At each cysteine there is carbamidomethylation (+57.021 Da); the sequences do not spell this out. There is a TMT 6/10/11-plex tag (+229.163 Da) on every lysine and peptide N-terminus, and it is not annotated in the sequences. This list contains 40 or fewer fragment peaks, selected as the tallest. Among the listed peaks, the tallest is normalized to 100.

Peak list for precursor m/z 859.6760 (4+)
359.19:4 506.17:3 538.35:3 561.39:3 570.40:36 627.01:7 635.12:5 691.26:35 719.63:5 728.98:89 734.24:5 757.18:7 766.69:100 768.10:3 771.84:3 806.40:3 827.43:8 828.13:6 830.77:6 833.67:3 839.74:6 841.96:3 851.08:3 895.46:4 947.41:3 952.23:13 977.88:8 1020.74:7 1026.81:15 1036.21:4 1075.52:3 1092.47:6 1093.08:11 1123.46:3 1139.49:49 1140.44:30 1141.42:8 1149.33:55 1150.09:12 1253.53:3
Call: ENDEDDVHQRPLPQPALLPM[Oxidation]SSNTFPSR, 90%
PTMs: oxidation on M20 | Molecular formula: C144[13C]4H232N41[15N]O50S | Precursor error: +0.6 ppm | Bonds covered: 7 of 27 | From protein: Lymphocyte cytosolic protein 2 (LCP2, Q13094) | Protein positions: 318-345 | Organism: Homo sapiens | Precursor neutral mass: 3434.675 Da
Matched peaks:
  766.69 b_18+++
  728.98 b_17+++
  1149.33 b_18++
  1139.49 y_10
  570.40 y_10++ or b_3-H2O
  691.26 b_16+++
  1140.44 y_10 M+1
  1026.81 y_27+++ or b_25+++
  952.23 b_14++
  627.01 y_11++
  1092.47 b_17++
  895.46 y_8
  1036.21 b_16++
  947.41 b_6
  506.17 y_4

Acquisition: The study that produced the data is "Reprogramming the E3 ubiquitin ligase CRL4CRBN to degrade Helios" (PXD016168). The analysed material came from Homo sapiens. Digestion of the proteins employed trypsin. Peptides were fragmented with CID and the spectra were recorded on Orbitrap Fusion Lumos. Fragment m/z values are accurate only to about 0.5.